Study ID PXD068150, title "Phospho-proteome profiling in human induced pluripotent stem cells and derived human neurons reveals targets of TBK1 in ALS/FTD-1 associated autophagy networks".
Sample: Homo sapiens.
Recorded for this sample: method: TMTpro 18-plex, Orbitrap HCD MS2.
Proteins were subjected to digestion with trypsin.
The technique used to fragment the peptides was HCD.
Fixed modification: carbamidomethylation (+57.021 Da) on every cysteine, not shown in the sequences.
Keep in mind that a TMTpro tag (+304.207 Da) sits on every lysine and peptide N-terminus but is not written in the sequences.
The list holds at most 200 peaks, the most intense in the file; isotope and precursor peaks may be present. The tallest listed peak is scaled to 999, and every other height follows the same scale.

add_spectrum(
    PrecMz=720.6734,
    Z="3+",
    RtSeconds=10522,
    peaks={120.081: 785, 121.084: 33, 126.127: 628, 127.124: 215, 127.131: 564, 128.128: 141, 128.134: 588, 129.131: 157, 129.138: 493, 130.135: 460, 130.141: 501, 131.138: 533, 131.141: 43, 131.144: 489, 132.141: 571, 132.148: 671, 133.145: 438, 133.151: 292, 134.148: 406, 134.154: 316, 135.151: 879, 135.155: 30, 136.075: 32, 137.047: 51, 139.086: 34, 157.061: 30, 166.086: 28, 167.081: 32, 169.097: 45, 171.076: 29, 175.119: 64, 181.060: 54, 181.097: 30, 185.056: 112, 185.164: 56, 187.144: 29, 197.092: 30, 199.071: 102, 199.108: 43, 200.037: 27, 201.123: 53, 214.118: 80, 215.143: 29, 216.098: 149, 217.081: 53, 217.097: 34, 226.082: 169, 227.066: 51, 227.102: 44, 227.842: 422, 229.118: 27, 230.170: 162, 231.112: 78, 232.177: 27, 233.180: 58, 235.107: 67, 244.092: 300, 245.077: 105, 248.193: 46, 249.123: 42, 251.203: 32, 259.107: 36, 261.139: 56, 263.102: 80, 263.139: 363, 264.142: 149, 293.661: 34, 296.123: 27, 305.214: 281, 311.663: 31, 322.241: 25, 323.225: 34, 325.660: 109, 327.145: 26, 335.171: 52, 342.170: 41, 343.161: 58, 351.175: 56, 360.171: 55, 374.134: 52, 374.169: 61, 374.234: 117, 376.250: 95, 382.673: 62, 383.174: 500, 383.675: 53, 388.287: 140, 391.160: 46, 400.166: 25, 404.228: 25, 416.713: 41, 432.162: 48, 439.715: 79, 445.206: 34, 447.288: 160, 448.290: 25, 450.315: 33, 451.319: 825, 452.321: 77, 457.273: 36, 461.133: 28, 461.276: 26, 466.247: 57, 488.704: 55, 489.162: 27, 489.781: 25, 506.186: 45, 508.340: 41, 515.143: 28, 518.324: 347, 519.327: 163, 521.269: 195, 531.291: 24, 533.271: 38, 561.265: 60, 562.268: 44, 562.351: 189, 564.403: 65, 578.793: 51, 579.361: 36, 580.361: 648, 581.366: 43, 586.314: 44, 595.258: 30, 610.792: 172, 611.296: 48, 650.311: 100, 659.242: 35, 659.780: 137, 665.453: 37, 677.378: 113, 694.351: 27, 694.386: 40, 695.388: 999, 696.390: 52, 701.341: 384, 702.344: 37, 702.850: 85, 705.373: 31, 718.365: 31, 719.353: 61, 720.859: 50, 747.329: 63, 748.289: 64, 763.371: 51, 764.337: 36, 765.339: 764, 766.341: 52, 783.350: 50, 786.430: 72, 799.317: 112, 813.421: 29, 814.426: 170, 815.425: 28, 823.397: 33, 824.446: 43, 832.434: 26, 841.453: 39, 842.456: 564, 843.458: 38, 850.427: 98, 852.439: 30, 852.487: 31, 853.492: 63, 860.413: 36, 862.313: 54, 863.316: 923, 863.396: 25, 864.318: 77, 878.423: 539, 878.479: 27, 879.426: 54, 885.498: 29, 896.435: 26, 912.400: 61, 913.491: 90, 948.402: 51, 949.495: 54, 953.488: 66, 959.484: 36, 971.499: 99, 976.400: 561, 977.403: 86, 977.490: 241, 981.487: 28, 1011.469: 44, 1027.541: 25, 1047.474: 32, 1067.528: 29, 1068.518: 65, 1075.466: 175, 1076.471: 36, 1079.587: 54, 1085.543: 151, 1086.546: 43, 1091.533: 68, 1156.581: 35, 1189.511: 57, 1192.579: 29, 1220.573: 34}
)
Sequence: S[Phospho]M[Oxidation]EDLVNEFDEK 99%
Modifications: phosphorylation on S1 and oxidation on M2 | Formula: C77[13C]14H145N16[15N]4O35PS | Calculated monoisotopic mass: 2158.9991 Da | Mass error: -0.3 ppm | Observed mass: 2158.998 Da | Stretches of unproven order: S1-E3
Labelled peaks: [(120.081, "immonium F"), (121.084, "immonium F 13C"), (126.127, "tag reporter"), (127.124, "tag reporter"), (127.131, "tag reporter"), (128.128, "tag reporter"), (128.134, "tag reporter"), (129.131, "tag reporter"), (129.138, "tag reporter"), (130.135, "tag reporter"), (130.141, "tag reporter"), (131.138, "tag reporter"), (131.141, "tag reporter"), (131.144, "tag reporter"), (132.141, "tag reporter"), (132.148, "tag reporter"), (133.145, "tag reporter"), (133.151, "tag reporter"), (134.148, "tag reporter"), (134.154, "tag reporter"), (135.151, "tag reporter"), (135.155, "tag reporter"), (201.123, "internal DL-CO"), (214.118, "internal VN"), (216.098, "internal NE-CO"), (217.081, "internal ED-CO"), (226.082, "internal NE-H2O"), (227.066, "internal ED-H2O"), (229.118, "internal DL"), (235.107, "internal FD-CO"), (244.092, "internal NE"), (245.077, "internal ED"), (263.102, "internal FD"), (305.214, "cleaved tag"), (343.161, "internal VNE"), (391.160, "internal NEF"), (451.319, "y1"), (452.321, "y1 13C"), (506.186, "internal NEFD"), (521.269, "b2-H3PO4"), (562.351, "y2-H2O"), (580.361, "y2"), (581.366, "y2 13C"), (650.311, "b3-H3PO4"), (677.378, "y3-H2O"), (695.388, "y3"), (696.390, "y3 13C"), (748.289, "b3"), (765.339, "b4-H3PO4"), (766.341, "b4-H3PO4 13C"), (799.317, "b4-CH4SO"), (824.446, "y4-H2O"), (842.456, "y4"), (843.458, "y4 13C"), (863.316, "b4"), (864.318, "b4 13C"), (878.423, "b5-H3PO4"), (879.426, "b5-H3PO4 13C"), (912.400, "b5-CH4SO"), (948.402, "a5"), (953.488, "y5-H2O"), (971.499, "y5"), (976.400, "b5"), (977.403, "b5 13C"), (977.490, "b6-H3PO4"), (1011.469, "b6-CH4SO"), (1047.474, "a6"), (1067.528, "y6-H2O"), (1068.518, "y6-NH3"), (1075.466, "b6"), (1076.471, "b6 13C"), (1085.543, "y6"), (1086.546, "y6 13C"), (1091.533, "b7-H3PO4"), (1189.511, "b7"), (1220.573, "b8-H3PO4")]